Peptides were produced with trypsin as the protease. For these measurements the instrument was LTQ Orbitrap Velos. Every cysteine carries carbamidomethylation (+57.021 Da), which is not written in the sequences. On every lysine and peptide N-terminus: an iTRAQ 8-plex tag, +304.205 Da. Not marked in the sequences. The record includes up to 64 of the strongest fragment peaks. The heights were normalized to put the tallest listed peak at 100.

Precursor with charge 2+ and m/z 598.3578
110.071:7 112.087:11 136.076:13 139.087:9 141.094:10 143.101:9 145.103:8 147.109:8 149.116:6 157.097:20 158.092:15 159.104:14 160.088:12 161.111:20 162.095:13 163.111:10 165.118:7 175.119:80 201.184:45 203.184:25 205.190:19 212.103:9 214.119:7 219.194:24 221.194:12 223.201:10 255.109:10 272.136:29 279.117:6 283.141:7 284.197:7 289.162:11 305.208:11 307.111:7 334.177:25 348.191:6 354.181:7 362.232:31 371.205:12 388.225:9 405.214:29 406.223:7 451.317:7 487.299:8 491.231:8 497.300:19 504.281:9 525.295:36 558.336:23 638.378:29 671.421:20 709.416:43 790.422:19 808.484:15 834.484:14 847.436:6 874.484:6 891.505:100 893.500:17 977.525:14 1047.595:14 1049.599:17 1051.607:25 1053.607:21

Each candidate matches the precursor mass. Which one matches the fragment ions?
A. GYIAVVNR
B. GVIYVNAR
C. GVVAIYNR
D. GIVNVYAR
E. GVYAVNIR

A
Match counts for b and y ions: 12 for A, 3 for B, 4 for C, 3 for D and 3 for E.

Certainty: 0.99
Fragment ions:
175.12	y1
289.16	y2
388.23	y3
487.30	y4
558.34	y5
671.42	y6
834.48	y7
362.23	b1
525.30	b2
638.38	b3
709.42	b4
808.48	b5
158.09	y1-NH3
272.14	y2-NH3
371.21	y3-NH3
497.30	a2
284.20	internal-IAV
348.19	internal-YIA
112.09	R-NH3 immonium
136.08	Y immonium